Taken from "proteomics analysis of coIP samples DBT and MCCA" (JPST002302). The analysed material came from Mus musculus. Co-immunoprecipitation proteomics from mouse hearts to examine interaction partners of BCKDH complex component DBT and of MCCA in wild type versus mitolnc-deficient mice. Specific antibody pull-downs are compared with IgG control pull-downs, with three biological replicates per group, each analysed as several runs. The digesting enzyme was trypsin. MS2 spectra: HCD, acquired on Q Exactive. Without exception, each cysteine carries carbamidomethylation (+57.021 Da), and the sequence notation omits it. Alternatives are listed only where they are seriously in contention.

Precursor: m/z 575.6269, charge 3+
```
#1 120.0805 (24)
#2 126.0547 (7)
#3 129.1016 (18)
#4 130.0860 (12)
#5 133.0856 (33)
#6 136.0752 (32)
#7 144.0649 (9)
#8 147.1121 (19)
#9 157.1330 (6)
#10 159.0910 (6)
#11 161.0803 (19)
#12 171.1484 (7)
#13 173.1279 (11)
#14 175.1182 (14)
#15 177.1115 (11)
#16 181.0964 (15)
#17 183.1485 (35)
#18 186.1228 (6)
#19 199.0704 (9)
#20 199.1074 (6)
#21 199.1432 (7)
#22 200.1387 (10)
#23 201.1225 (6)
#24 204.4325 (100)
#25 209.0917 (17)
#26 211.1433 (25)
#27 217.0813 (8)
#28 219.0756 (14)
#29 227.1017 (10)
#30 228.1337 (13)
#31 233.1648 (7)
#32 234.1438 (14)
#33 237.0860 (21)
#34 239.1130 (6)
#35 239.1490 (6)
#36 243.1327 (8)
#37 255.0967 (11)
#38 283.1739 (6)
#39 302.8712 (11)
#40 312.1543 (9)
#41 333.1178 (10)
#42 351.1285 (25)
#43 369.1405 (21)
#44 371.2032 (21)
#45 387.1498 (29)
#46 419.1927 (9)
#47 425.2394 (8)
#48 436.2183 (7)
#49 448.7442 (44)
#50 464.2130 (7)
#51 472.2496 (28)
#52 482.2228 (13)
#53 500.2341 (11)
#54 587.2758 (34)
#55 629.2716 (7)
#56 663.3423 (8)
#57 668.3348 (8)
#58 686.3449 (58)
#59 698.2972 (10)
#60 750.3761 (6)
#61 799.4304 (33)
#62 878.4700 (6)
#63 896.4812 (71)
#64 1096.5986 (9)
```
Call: (ac)-ETNLESLPLVDTHSK
Confidence in the match: 85%
Also possible: -
Modifications: acetylation on the N-terminus; Precursor mass error: -2.3 ppm; Share of listed intensity explained: 58%; Bond coverage: 11 of 14; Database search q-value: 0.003; Protein match: Vimentin (Vim, P20152); Position in protein: 425-439; Neutral mass: 1723.859 Da
Labelled peaks:
ion	m/z
y1-18	129.1016
y1-17	130.0860
a1	144.0649
y1	147.1121
int. SL-28	173.1279
int. LP-28	183.1485
int. ES-18	199.0704
int. NL-28	200.1387
int. SL	201.1225
int. LP	211.1433
int. ES	217.0813
int. NL	228.1337
y2	234.1438
int. TH	239.1130
int. LE	243.1327
b2-18	255.0967
b3-18	369.1405
y3	371.2032
b3	387.1498
int. PLVD	425.2394
y8^2	448.7442
y4	472.2496
b4-18	482.2228
b4	500.2341
y5	587.2758
b5	629.2716
int. PLVDTH	663.3423
y6-18	668.3348
y6	686.3449
b6-18	698.2972
y7	799.4304
y8-18	878.4700
y8	896.4812
y10	1096.5986